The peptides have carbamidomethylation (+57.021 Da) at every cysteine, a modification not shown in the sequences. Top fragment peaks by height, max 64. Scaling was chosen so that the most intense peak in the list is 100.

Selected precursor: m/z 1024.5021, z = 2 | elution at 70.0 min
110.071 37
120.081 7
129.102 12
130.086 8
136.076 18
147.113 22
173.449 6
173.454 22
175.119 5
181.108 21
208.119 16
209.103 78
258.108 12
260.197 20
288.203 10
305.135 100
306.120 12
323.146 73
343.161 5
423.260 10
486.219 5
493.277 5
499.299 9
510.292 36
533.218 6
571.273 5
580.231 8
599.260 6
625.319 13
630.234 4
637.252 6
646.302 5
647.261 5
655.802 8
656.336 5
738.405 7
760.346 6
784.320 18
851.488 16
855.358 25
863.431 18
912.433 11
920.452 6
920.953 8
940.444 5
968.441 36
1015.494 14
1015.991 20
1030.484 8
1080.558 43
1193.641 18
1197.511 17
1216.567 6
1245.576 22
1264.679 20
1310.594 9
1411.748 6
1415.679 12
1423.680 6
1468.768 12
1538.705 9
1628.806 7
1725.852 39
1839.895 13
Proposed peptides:
* HANPCGFAIGGDLLDSYIK (99%)
Elemental formula: C91H138N24O28S
Precursor error: +3.1 ppm
Explained intensity: 83%
Backbone bonds with an ion: 15 of 18
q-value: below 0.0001
Protein: Bifunctional purine biosynthesis protein PurH (purH, A0AA86AM24)
Measured neutral mass: 2046.990 Da
Residues the ladder does not order: H1-A2, G10-D12
Matched peaks:
147.11,y1
260.20,y2
423.26,y3
510.29,y4
625.32,y5
738.41,y6
851.49,y7
1080.56,y10
1193.64,y11
1264.68,y12
1411.75,y13
1468.77,y14
1628.81,y15
1725.85,y16
863.43,y16^2+
1839.90,y17
920.45,y17^2+
209.10,b2
323.15,b3
580.23,b5
637.25,b6
784.32,b7
855.36,b8
968.44,b9
1197.51,b12
599.26,b12^2+
1310.59,b13
655.80,b13^2+
1423.68,b14
1538.71,b15
129.10,y1-H2O
130.09,y1-NH3
305.14,b3-H2O
306.12,b3-NH3
181.11,a2
940.44,a9
1015.49,precursor-H2O^2+
1015.99,precursor-NH3^2+
343.16,int. IGGD
533.22,int. PCGFA
646.30,int. PCGFAI
110.07,H immonium
120.08,F immonium
136.08,Y immonium
920.95,y17^2+ 13C

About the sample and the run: Species listed for the study: Sulfurospirillum multivorans and Sulfurospirillum cavolei NBRC 109482. Proteomics of Sulfurospirillum multivorans and Sulfurospirillum cavolei to study fermentative hydrogen production. Cells were grown on pyruvate alone (fermentation) or pyruvate with fumarate as electron acceptor (respiration), and their proteomes were compared to identify the hydrogenase and enzymes involved in fermentation. Experimental condition: material: cells; extract: crude extract, short SDS gel cleanup. The protease used was trypsin. Acquisition: HCD on Orbitrap Fusion.